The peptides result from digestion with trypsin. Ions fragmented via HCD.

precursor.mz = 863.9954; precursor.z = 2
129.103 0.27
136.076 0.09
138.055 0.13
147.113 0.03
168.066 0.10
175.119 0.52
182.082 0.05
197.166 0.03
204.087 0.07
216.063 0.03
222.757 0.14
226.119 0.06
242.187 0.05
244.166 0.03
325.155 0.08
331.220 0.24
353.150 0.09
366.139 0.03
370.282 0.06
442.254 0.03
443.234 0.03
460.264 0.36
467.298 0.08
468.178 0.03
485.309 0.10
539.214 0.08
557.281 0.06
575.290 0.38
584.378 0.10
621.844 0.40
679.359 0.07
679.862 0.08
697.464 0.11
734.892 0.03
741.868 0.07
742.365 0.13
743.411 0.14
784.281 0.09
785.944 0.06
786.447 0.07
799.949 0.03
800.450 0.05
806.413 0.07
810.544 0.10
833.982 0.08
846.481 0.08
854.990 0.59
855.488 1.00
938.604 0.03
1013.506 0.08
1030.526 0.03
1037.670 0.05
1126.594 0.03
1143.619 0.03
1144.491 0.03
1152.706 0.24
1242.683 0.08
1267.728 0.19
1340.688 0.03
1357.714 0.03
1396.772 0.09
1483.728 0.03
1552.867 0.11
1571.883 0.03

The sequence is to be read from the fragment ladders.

Precursor: m/z 863.9954; charge: 2+; neutral mass: 1725.976 Da.

y series, read from the C-terminus, beginning at water plus a proton (19.018):
y1 175.119: +156.101 = R
y2 331.220: +156.101 = R
y3 460.264: +129.044 = E
y4 575.290: +115.026 = D
y 1030.526: +455.236 = a stretch of undetermined residues
y 1143.619: +113.093 = L/I
y 1242.683: +99.064 = V
y 1357.714: +115.031 = D
Last y ion to whole peptide (MH+): 369.27 = a stretch of undetermined residues

b ions: N-terminus first, starting mass one proton (1.007):
b2 242.187: +241.180 = a mass that would fit K + L/I
b3 370.282: +128.095 = K
b4 485.309: +115.027 = D
b5 584.378: +99.069 = V
b6 697.464: +113.086 = L/I
b7 810.544: +113.080 = L/I
b8 938.604: +128.060 = Q
b9 1037.670: +99.066 = V
b10 1152.706: +115.036 = D
b11 1267.728: +115.022 = D
b12 1396.772: +129.044 = E
b13 1552.867: +156.095 = R
What remains between the final b ion and the whole peptide (MH+, less water)? 156.11 = R

Result: [gap 241.180]KDVLLQVDDERR, incomplete where a mass is shown. Mass does not tell L from I, so L stands for either.

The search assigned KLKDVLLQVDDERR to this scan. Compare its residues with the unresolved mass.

241.180 Da is KL, whose residues add up to 241.179.
Whole peptide: calculated 1725.974 Da, measured 1725.976.

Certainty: 99%
Peak labels:
y1: 175.119
y2: 331.220
y3: 460.264
y4: 575.290
y8: 1030.526
y9: 1143.619
y10: 1242.683
y10²⁺: 621.844
y11: 1357.714
y11²⁺: 679.359
y12²⁺: 743.411
y13²⁺: 799.949
b2: 242.187
b3: 370.282
b4: 485.309
b5: 584.378
b6: 697.464
b7: 810.544
b8: 938.604
b9: 1037.670
b10: 1152.706
b11: 1267.728
b12: 1396.772
b13: 1552.867
y3-H2O: 442.254
y3-NH3: 443.234
y4-H2O: 557.281
y8-NH3: 1013.506
y9-NH3: 1126.594
y11-NH3: 1340.688
y12-NH3²⁺: 734.892
b4-H2O: 467.298
precursor-H2O²⁺: 854.990
precursor-NH3²⁺: 855.488
y11²⁺ 13C: 679.862
y13²⁺ 13C: 800.450